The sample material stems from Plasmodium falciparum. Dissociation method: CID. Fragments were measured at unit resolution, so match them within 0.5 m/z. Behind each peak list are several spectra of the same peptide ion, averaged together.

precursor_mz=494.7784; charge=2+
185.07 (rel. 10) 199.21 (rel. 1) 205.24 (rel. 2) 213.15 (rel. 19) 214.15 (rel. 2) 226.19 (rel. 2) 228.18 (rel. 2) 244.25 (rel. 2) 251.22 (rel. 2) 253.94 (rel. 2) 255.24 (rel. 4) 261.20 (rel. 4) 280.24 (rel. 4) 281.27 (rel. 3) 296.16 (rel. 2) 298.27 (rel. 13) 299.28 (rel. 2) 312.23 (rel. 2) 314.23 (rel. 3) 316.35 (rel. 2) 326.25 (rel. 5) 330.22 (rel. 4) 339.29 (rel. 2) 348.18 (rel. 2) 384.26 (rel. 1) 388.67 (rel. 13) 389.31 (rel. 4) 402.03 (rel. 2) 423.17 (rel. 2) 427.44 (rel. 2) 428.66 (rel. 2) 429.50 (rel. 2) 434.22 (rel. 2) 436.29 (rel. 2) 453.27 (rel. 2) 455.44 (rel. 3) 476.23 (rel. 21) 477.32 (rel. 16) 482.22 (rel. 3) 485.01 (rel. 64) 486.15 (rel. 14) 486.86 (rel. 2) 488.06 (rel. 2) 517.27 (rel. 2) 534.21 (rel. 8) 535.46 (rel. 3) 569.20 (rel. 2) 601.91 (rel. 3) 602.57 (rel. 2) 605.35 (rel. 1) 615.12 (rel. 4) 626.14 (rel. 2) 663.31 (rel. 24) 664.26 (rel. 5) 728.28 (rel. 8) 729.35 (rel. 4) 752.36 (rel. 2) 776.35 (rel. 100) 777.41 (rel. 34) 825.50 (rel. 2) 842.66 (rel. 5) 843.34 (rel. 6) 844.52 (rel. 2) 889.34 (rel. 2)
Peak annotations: 261.20 is y2; 534.21 is y4; 663.31 is y5; 776.35 is y6; 388.67 is y6++; 213.15 is b2; 326.25 is b3; 728.28 is b6; 185.07 is a2; 298.27 is a3; 664.26 is y5 iso1; 729.35 is b6 iso1; 777.41 is y6 iso1
Candidates:
- VLLEC[Carbamidomethyl]LNK | confident, 99%
PTMs: carbamidomethylation on C5 | Monoisotopic mass: 987.5423 Da | Intensity explained: 52% | Cleavages seen: 4 of 7